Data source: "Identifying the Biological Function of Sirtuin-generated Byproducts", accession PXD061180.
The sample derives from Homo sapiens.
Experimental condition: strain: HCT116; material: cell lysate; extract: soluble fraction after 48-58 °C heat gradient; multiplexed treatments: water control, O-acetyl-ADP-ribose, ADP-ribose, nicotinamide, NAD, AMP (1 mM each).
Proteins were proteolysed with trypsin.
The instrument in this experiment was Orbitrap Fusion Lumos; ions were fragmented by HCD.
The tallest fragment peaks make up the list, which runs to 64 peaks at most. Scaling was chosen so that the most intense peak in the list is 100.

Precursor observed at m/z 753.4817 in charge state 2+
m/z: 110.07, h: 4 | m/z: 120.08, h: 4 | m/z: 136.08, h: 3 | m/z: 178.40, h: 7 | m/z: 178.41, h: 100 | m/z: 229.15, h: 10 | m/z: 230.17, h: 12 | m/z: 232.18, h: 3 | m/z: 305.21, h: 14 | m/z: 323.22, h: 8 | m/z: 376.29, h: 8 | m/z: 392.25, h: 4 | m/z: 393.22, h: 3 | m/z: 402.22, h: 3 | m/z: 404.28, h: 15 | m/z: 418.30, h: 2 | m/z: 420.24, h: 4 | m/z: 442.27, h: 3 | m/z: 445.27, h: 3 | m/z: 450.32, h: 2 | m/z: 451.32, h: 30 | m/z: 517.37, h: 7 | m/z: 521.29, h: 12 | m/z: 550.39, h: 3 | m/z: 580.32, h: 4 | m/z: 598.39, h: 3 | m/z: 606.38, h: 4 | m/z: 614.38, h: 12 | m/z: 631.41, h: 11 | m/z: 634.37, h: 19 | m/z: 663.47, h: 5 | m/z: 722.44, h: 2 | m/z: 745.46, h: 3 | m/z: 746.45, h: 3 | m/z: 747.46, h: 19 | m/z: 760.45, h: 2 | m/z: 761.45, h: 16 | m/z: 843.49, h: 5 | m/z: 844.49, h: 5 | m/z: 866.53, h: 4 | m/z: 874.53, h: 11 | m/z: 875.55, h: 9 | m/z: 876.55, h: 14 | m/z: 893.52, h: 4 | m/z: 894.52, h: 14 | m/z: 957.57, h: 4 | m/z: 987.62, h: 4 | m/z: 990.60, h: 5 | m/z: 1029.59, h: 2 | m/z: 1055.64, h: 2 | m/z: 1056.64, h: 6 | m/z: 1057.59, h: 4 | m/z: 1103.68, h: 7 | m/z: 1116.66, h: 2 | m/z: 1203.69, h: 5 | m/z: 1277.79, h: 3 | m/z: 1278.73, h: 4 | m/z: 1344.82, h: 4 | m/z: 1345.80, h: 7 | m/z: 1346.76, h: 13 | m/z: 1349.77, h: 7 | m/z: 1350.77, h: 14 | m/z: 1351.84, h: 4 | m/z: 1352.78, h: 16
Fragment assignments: {"y1+ +K[+304.2071]": 451.32, "y2+ +V": 550.39, "y3+ +L": 663.47, "y5+ +PD": 875.55, "b1+ +[+304.2071]-V": 404.28, "b2+ +L": 517.37, "b3+ +N": 631.41, "b5+ +PD": 843.49, "b7+ +LV": 1055.64, "b3-NH3+": 614.38, "a1+": 376.29, "whole tag": 305.21, "b5+ M+1": 844.49}
Ranked matches: {"[+304.2071]-VLNPDLVK[+304.2071]": "high, 98%"}
Chemical formula: C57[13C]14H122N12[15N]4O18 | Calculated monoisotopic mass: 1504.9474 Da | Precursor error: +1.0 ppm | Cleavages seen: 6 of 7 | Protein: Myb-related protein B (MYBL2, P10244) | Protein positions: 76-83 | Protein's organism: Homo sapiens | Order not shown by the fragments: P4-D5